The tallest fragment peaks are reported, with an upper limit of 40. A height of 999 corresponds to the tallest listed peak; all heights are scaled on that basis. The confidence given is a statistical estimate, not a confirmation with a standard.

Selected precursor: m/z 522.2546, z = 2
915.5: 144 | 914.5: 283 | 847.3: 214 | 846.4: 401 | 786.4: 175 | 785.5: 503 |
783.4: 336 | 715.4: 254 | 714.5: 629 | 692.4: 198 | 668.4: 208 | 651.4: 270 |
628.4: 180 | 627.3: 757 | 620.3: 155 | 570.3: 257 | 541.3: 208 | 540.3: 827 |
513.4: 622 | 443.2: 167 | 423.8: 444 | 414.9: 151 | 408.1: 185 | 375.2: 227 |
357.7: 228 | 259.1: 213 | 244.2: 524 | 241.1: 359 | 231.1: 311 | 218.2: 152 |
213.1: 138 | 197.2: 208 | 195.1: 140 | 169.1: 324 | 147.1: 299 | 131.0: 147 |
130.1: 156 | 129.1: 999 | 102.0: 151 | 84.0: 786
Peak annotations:
147.1	y1+ +K
375.2	y3+ +DL
714.5	y6+ +HTT
357.7	y6++
785.5	y7+ +A
914.5	y8+ +E
259.1	b2+ +EE
129.1	y1-H2O+
241.1	b2-H2O+
651.4	b6-H2O+
102.0	a1+
231.1	a2+
513.4	precursor-H2O++
715.4	y6+ 13C
786.4	y7+ 13C
915.5	y8+ 13C
Plausible peptides: {"EEAHTTDLK": 0.95}
Modified residues: none
Molecular formula: C43H70N12O18
Calculated mass: 1042.4931 Da
Share of listed intensity explained: 44%
Cleavages seen: 5 of 8
Protein match: Cortactin-binding protein 2 (CTTNBP2, Q8WZ74)
Position in protein: 248-256
Organism: Homo sapiens
Observed mass: 1042.495 Da

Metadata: Sample: Homo sapiens. Digestion protease: trypsin. Spectra from Orbitrap Eclipse, fragmentation method HCD. Low-resolution MS/MS; allow 0.5 m/z on fragment masses.